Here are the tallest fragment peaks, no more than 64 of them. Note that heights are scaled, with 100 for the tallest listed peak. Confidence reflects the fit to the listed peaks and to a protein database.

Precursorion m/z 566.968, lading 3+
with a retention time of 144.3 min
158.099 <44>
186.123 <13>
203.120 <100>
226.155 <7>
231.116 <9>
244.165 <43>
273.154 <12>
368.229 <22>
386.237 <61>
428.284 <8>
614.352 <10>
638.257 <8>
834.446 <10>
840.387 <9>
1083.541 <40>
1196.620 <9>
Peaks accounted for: 186.12 internal-GK; 203.12 a2; 226.16 y2-H2O; 231.12 b2; 244.17 y2; 273.15 internal-SGK; 386.24 internal-SGKL; 428.28 y4; 614.35 y6; 1083.54 y10; 1196.62 y11
Candidate peptides:
#1 MVSGKLPEGWADALPK (good, 90%)
Mods: none
Molecular formula: C77H123N19O22S
Calculated mass: 1697.8811 Da
Bond coverage: 6 of 15
Precursor neutral mass: 1697.882 Da
Order taken from the database: M1-V2, S3-K5, P7-W10, A11-D12, A13-L14, P15-K16

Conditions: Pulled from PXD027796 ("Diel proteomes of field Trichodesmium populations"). Experimental condition: organism: Trichodesmium; material: colonies of mixed morphology; setting: open ocean surface, subtropical Atlantic; extract: SDS protein extract, tryptic digest. Digestion protease: trypsin. Instrument for these spectra: Q Exactive HF.